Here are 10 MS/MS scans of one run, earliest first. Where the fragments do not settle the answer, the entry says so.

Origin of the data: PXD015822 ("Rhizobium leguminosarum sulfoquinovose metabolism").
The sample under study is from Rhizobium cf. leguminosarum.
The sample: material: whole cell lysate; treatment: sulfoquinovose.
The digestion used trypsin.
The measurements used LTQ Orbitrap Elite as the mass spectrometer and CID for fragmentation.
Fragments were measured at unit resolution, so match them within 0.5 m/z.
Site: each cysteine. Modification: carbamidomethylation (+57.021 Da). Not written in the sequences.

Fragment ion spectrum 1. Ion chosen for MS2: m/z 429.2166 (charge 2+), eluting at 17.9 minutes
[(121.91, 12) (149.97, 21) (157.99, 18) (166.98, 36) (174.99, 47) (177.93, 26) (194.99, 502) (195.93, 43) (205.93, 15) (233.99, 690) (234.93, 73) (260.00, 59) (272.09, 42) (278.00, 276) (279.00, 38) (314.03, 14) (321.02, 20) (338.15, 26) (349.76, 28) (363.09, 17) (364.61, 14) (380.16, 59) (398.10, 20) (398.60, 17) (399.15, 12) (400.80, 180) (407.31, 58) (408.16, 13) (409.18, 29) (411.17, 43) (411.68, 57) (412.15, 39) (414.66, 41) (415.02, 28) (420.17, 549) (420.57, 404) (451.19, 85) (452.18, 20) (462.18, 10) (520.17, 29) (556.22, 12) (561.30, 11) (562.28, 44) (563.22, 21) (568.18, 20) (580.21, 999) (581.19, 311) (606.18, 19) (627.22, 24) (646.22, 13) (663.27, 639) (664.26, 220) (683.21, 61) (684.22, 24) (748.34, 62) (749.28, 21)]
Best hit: ETAFHPR
How sure: leaning, 75%
Peak assignments:
174.99,y1
272.09,y2
409.18,y3
420.17,parent-18^2
568.18,b5-18
627.22,y5
683.21,b6
684.22,b6+i

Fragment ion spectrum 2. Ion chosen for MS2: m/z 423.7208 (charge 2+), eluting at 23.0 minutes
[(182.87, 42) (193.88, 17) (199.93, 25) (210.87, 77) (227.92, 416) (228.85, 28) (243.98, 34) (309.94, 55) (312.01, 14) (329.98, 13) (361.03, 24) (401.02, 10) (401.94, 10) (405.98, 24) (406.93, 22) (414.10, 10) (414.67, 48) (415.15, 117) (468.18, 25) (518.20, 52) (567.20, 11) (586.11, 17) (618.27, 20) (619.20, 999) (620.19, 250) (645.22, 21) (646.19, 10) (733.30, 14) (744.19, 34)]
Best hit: LNPDYPK
How sure: tentative, 55%
Peak assignments:
199.93,a2
210.87,b2-17
227.92,b2
243.98,y2
309.94,y5^2
414.67,parent-18^2
619.20,y5
620.19,y5+i

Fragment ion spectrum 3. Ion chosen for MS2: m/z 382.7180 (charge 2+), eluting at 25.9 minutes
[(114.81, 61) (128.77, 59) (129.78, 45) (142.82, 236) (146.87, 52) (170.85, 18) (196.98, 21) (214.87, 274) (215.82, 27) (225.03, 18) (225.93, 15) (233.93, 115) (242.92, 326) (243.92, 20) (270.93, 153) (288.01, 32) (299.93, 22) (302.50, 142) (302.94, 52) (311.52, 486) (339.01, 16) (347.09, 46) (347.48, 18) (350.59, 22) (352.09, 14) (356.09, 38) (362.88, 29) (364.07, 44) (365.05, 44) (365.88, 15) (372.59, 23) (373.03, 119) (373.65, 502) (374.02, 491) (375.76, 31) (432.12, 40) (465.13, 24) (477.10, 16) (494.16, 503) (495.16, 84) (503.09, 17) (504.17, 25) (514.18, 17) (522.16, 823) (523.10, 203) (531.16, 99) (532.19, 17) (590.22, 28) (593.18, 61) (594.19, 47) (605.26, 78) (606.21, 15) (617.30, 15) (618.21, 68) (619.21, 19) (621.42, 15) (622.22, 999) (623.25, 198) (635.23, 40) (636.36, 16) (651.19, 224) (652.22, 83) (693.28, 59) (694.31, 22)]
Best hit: AAQLFSK
How sure: tentative, 60%
Peak assignments:
142.82,b2
146.87,y1
233.93,y2
242.92,a3
270.93,b3
311.52,y5^2
347.09,y6^2
356.09,a4
364.07,y3-17
373.65,parent-18^2
494.16,y4
495.16,y4+i
531.16,b5
532.19,b5+i
590.22,a6
605.26,y5-17
606.21,y5-17+i
618.21,b6
619.21,b6+i
622.22,y5
623.25,y5+i
693.28,y6
694.31,y6+i

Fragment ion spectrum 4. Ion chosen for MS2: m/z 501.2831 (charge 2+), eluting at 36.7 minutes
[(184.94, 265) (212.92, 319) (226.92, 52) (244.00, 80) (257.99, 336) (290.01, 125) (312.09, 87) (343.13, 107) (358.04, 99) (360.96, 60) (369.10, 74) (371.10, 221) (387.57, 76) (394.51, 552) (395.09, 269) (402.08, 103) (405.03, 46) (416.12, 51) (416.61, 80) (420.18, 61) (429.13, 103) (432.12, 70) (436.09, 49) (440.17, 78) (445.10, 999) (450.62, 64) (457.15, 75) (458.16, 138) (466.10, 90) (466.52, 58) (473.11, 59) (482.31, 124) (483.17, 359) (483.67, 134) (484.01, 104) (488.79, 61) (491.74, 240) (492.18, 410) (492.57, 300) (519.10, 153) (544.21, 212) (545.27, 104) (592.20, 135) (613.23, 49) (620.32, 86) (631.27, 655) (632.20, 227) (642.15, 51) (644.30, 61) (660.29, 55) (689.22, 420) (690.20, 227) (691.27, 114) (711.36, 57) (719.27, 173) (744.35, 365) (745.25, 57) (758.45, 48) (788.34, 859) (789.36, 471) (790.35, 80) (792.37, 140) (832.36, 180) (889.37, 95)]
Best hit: SGLLSSVNPK
How sure: fairly confident, 95%
Error: -3.7 ppm
Peak assignments:
244.00,y2
257.99,b3
343.13,a4
358.04,y3
371.10,b4
429.13,y8^2
457.15,y4
458.16,b5
492.18,parent-18^2
544.21,y5
613.23,y6-18
631.27,y6
632.20,y6+i
644.30,b7
744.35,y7
745.25,y7+i
758.45,b8

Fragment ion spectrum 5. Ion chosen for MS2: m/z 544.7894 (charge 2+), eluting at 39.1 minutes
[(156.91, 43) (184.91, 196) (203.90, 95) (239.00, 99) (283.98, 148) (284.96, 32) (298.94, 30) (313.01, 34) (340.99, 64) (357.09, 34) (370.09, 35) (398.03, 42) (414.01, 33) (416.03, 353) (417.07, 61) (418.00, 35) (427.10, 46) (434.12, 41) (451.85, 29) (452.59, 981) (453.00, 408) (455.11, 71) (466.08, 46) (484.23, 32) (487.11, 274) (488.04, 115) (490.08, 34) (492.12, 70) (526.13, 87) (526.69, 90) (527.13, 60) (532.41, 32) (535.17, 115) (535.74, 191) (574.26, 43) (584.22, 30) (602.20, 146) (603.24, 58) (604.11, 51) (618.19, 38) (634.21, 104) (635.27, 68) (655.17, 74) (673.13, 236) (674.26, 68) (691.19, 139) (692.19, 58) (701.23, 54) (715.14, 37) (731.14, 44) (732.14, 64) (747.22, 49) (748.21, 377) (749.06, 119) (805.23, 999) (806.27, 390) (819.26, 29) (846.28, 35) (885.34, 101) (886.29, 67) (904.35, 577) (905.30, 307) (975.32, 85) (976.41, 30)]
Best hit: unassigned

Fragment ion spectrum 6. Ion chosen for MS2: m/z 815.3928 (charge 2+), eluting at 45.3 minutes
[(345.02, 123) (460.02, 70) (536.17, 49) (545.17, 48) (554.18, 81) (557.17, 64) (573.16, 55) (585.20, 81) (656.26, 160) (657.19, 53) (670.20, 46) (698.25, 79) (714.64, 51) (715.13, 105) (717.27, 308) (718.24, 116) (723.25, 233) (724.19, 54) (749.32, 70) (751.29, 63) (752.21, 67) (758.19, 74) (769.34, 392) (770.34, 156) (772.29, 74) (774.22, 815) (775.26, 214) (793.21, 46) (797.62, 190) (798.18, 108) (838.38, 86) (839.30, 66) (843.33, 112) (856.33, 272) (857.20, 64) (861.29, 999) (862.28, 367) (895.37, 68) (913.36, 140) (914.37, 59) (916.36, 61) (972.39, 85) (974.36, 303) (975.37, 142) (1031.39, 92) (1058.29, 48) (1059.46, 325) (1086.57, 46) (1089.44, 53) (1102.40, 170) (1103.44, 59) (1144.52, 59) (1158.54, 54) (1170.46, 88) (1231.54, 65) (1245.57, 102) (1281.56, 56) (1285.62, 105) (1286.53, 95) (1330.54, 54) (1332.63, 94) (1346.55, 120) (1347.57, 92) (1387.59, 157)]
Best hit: no confident match

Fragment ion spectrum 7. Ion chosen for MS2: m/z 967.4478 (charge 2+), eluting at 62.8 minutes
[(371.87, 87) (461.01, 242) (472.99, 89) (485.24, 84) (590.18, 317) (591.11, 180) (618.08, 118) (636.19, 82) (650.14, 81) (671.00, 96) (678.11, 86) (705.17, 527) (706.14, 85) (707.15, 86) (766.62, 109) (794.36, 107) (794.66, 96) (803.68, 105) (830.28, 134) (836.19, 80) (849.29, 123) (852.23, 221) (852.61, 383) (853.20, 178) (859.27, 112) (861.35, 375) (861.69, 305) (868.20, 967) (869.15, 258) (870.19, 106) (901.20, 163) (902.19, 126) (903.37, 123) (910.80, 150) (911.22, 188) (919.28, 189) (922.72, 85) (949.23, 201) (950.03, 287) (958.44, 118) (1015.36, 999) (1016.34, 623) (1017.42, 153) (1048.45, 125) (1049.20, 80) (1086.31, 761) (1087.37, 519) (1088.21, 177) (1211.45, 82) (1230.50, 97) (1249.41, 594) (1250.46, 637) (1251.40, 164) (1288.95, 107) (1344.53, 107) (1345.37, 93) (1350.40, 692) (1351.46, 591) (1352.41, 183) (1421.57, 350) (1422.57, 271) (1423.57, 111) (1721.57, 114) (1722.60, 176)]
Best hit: no peptide assigned

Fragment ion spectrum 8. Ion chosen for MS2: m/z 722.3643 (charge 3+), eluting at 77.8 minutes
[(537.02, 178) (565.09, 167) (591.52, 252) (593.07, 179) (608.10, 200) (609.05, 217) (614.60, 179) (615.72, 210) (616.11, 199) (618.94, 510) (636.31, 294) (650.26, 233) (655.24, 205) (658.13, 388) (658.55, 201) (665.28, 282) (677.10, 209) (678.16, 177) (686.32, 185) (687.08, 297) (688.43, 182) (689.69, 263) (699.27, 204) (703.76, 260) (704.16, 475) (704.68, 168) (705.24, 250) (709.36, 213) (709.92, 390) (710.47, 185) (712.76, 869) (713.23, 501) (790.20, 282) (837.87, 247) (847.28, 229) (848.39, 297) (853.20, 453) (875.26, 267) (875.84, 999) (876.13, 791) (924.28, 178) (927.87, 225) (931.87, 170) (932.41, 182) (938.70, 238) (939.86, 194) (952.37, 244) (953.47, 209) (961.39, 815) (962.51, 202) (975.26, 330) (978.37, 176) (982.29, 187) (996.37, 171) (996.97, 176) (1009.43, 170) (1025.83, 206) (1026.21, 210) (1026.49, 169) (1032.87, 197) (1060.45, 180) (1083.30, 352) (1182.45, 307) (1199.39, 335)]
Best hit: none found

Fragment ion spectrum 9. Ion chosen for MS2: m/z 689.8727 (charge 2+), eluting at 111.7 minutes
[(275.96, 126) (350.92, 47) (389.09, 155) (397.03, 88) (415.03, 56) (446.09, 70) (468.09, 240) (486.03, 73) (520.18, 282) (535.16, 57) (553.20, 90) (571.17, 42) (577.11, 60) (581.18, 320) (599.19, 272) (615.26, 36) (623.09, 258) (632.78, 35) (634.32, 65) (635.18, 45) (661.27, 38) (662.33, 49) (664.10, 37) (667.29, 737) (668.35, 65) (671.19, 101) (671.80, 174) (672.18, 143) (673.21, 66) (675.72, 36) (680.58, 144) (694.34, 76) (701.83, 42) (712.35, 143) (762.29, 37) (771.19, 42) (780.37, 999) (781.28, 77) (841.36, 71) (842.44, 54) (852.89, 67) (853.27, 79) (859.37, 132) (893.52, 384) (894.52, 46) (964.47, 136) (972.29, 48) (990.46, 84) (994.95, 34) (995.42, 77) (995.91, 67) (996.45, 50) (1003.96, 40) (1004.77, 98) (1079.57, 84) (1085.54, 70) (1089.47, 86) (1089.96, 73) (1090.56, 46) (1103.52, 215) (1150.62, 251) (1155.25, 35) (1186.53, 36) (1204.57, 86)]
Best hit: no reliable match

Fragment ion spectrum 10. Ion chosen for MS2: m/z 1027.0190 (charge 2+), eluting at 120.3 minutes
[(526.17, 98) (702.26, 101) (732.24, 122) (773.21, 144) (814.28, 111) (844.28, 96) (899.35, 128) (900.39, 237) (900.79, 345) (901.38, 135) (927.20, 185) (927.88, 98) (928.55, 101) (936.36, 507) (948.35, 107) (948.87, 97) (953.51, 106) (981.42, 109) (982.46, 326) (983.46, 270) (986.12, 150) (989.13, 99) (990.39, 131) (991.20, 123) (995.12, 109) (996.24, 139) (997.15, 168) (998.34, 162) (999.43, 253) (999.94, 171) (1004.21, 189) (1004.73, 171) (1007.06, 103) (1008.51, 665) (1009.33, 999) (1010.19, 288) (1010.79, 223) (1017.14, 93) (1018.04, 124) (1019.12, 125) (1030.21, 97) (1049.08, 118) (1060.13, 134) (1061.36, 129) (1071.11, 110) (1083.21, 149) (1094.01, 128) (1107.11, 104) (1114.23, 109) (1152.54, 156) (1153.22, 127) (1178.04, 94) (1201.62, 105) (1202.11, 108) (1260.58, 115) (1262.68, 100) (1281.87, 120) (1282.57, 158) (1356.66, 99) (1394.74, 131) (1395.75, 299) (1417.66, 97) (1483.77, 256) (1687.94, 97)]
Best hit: no peptide assigned